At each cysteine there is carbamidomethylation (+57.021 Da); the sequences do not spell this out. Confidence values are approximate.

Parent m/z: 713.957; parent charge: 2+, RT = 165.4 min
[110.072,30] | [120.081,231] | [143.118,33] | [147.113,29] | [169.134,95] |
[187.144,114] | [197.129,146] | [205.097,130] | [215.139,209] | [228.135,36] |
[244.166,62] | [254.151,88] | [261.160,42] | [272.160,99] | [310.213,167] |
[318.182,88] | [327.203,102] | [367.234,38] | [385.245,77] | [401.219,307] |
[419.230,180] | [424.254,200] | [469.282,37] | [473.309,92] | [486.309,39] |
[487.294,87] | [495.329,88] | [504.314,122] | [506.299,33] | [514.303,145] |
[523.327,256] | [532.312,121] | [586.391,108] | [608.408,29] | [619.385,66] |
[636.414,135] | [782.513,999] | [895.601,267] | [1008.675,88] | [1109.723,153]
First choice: FGITLIPVLNVLK
Estimated confidence: firm, 99%
Lower-ranked matches: -
Modified residues: none; Formula: C70H119N15O16; Intensity explained: 84%; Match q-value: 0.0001; From protein: Glideosome-associated connector (PBANKA_1137800, A0A509APX7); Location: 2115-2127; Stretches of unproven order: F1-G2, P7-V8, N10-L12
Annotation:
- 120.081: imm F
- 147.113: y1
- 169.134: internal PV-CO
- 187.144: internal IT-CO
- 197.129: internal PV
- 205.097: b2
- 215.139: internal IT
- 228.135: internal LN
- 254.151: internal GIT-H2O
- 272.160: internal GIT
- 310.213: internal IPV
- 318.182: b3
- 327.203: internal VLN
- 385.245: internal GITL
- 401.219: b4-H2O
- 419.230: b4
- 424.254: internal PVLN
- 473.309: y4
- 514.303: b5-H2O
- 523.327: internal PVLNV
- 532.312: b5
- 586.391: y5
- 782.513: y7
- 895.601: y8
- 1008.675: y9
- 1109.723: y10

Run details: The proteins were cleaved with trypsin. Recorded on Q Exactive Plus.